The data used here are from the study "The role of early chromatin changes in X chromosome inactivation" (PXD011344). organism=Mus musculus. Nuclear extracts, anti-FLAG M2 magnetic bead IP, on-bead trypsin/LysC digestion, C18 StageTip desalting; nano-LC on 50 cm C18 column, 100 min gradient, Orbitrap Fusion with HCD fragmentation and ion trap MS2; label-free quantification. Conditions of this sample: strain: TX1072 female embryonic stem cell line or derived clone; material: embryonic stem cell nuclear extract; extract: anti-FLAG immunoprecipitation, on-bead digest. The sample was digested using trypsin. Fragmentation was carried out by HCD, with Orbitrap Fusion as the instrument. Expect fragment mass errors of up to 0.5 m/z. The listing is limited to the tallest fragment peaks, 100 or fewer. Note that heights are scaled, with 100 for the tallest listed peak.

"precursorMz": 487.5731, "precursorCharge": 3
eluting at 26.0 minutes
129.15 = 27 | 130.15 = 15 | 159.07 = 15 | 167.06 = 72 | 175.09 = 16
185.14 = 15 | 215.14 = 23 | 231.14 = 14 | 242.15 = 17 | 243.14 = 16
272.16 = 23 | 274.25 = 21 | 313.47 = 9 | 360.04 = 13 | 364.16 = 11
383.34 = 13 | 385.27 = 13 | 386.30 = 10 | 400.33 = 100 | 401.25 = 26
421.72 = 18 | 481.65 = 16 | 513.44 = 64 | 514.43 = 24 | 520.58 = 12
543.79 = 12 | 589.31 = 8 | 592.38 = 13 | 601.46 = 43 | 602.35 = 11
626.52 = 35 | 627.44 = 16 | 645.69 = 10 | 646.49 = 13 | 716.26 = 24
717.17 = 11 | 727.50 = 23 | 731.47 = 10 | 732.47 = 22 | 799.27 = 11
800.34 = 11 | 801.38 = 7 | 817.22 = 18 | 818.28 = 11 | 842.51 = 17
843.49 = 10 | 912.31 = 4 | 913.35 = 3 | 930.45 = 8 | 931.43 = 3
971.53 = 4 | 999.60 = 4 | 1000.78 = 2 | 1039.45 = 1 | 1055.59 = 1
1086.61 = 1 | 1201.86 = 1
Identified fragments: y3 400.33 | y4 513.44 | y5 626.52 | y6 727.50 | y6^2 364.16 | y7 842.51 | y7^2 421.72 | y8 971.53 | y9 1086.61 | y9^2 543.79 | y10^2 601.46 | y1-H2O 129.15 | y3-NH3 383.34 | y10-H2O^2 592.38 | b2-H2O 242.15 | b6-H2O 716.26 | b8-H2O 930.45 | parent-H2O^3 481.65 | y3 isotope 401.25 | y4 isotope 514.43 | y5 isotope 627.44 | b6-H2O isotope 717.17 | y7 isotope 843.49
Candidates:
1. QMDDEDTLLPRK (prob. 99%)
Mass error: -0.2 ppm; Share of listed intensity explained: 55%; Bonds covered: 8 of 11; From protein: DENN domain-containing protein 2B (Dennd2b, Q924W7); Precursor neutral mass: 1459.697 Da; Order not fixed by the main ion series: Q1-M2, P10-K12